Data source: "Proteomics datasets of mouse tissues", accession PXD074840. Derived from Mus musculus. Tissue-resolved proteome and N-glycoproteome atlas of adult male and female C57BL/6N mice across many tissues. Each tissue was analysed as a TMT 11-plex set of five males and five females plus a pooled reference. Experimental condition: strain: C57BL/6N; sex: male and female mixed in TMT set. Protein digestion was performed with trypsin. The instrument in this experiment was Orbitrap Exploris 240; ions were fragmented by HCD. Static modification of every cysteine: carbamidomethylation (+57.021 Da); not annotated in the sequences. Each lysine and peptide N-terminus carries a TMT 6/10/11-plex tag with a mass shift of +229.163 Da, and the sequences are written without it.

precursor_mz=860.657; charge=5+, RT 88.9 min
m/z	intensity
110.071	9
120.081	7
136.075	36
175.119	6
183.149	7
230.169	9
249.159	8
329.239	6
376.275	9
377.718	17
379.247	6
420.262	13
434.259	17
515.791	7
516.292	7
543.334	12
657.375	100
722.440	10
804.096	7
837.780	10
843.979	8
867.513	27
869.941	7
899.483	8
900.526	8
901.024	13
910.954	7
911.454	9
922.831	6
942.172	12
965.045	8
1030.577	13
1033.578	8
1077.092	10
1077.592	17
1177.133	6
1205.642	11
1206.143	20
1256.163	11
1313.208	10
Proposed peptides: {"VVDNPIYLSDMGAALTGAESHELQDVLEETNILKR": "fairly high, 90%"}
Modifications: only the fixed ones
Theoretical neutral mass: 4298.2510 Da
Explained intensity: 71%
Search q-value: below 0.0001
Organism: Mus musculus
Measured neutral mass: 4298.249 Da
Ions assigned: imm. H 110.071, imm. Y 136.075, y1 175.119, cleaved tag 230.169, b1 329.239, b3 543.334, b4 657.375, y10++ 722.440, y19+++ 804.096, y20+++ 837.780, y12++ 843.979, b6 867.513, y13++ 900.526, y13++ 13C 901.024, y23+++ 922.831, y14++ 965.045, b7 1030.577, y15++ 1033.578, y16++ 1077.092, y16++ 13C 1077.592, y18++ 1177.133, y19++ 1205.642, y19++ 13C 1206.143, y20++ 1256.163